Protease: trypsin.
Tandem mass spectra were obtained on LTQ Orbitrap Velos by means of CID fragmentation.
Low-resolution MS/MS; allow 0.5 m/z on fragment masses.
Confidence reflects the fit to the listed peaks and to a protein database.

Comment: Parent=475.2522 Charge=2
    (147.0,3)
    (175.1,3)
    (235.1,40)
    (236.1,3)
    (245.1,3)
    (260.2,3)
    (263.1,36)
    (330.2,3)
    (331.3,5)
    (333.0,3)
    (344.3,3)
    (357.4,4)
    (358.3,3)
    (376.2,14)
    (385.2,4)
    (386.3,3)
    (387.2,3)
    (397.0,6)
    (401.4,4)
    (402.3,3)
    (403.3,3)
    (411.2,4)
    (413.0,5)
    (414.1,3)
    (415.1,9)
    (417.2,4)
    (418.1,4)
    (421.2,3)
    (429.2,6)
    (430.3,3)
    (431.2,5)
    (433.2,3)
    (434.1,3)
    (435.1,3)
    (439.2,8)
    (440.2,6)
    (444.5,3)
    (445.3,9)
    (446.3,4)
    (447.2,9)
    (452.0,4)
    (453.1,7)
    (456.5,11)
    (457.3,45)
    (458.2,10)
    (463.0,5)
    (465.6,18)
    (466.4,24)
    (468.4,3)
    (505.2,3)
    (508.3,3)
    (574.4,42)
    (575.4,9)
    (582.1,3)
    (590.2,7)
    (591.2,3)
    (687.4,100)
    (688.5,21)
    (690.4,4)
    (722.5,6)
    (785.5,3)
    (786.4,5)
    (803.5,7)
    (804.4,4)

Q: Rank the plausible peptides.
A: DFLENAIK [very high]

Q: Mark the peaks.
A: y2 at 260.2 | y3 at 331.3 | y4 at 445.3 | y5 at 574.4 | y6 at 687.4 | b2 at 263.1 | b3 at 376.2 | b4 at 505.2 | b6 at 690.4 | b7 at 803.5 | b2-H2O at 245.1 | b7-H2O at 785.5 | b7-NH3 at 786.4 | a2 at 235.1 | parent-H2O++ at 466.4 | y5 13C at 575.4 | y6 13C at 688.5 | b7 13C at 804.4

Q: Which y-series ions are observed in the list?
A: y2, y3, y4, y5 and y6.

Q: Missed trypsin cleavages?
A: There are none.

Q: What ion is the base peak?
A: m/z 687.4 is assigned as y6, that is, the last 6 residues (LENAIK), charge 1+.